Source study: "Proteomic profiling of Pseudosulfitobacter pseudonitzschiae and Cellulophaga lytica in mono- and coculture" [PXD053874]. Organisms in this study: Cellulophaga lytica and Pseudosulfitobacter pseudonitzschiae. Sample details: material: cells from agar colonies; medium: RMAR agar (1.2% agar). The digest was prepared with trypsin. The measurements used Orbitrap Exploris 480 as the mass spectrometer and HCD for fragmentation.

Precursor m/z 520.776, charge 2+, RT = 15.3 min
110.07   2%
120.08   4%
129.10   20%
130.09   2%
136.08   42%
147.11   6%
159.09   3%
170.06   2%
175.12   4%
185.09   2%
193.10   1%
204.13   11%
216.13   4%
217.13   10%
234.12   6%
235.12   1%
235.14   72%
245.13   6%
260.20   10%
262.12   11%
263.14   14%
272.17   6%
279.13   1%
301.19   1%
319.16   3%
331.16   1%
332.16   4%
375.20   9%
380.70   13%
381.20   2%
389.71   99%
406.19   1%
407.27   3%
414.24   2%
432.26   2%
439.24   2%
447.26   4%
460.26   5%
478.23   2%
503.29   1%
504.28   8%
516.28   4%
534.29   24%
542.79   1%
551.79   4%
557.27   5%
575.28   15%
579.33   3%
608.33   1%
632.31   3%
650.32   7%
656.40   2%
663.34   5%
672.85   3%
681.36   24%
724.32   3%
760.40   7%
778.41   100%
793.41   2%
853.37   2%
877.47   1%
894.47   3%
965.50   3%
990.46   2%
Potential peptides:
#1 YVPFSKDGK: almost certain, 99%
Mods: none
Protein: Uncharacterized protein (Celly_2575, F0RIP8)
Location: 130-138
Taxon: Cellulophaga lytica
Precursor neutral mass: 1039.537 Da
Ions assigned: {"imm(F)": 120.08, "y1-H2O+": 129.10, "y1-NH3+": 130.09, "imm(Y)": 136.08, "y1+": 147.11, "y2+": 204.13, "int SK": 216.13, "a2+": 235.14, "b2-H2O+": 245.13, "b2+": 263.14, "y3+": 319.16, "int SKD": 331.16, "int PFS": 332.16, "y7-H2O++": 380.70, "y7++": 389.71, "y8++": 439.24, "y4+": 447.26, "int PFSK": 460.26, "int FSKD": 478.23, "y5-H2O+": 516.28, "y5+": 534.29, "int PFSKD": 575.28, "int PFSKDG": 632.31, "y6-H2O+": 663.34, "y6+": 681.36, "y7-H2O+": 760.40, "y7+": 778.41}